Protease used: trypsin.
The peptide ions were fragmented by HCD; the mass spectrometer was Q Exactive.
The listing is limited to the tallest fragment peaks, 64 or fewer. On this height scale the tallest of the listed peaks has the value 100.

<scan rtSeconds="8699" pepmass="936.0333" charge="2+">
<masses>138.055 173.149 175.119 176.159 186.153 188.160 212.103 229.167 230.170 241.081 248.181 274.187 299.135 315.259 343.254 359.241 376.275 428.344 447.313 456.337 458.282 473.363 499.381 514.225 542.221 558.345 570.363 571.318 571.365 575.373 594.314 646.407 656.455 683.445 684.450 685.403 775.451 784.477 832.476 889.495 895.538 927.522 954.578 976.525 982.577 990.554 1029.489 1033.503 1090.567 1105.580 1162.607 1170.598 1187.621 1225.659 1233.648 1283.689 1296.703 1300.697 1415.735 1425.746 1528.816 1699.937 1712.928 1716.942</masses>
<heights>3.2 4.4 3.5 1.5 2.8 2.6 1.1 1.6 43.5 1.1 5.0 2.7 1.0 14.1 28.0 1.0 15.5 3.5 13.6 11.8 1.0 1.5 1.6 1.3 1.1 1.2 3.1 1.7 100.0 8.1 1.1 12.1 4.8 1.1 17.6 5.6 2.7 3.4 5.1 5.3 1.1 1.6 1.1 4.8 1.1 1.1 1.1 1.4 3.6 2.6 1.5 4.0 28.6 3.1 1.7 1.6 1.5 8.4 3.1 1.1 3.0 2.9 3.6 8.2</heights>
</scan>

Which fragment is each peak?
212.103 int(PN); 230.170 whole tag; 299.135 int(PNS); 315.259 a1; 343.254 b1; 376.275 y1; 428.344 a2; 447.313 y2; 456.337 b2; 542.221 int(PNSGGE); 558.345 y3-NH3; 571.365 b3; 575.373 y3; 594.314 y10^2; 646.407 y4; 656.455 a4; 684.450 b4; 775.451 y5; 832.476 y6; 889.495 y7; 895.538 b6; 927.522 prec-NH3^2; 954.578 a7; 976.525 y8; 982.577 b7; 1090.567 y9; 1170.598 y10-NH3; 1187.621 y10; 1225.659 b10; 1283.689 y11-NH3; 1296.703 b11; 1300.697 y11; 1415.735 y12; 1528.816 y13

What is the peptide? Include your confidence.
[TMT6plex]-LLDLPNSGGEAQAK[TMT6plex], confident

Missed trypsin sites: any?
The peptide contains none.

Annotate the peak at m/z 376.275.
Peak at m/z 376.275, assigned y1: the last residue (K), charge 1+.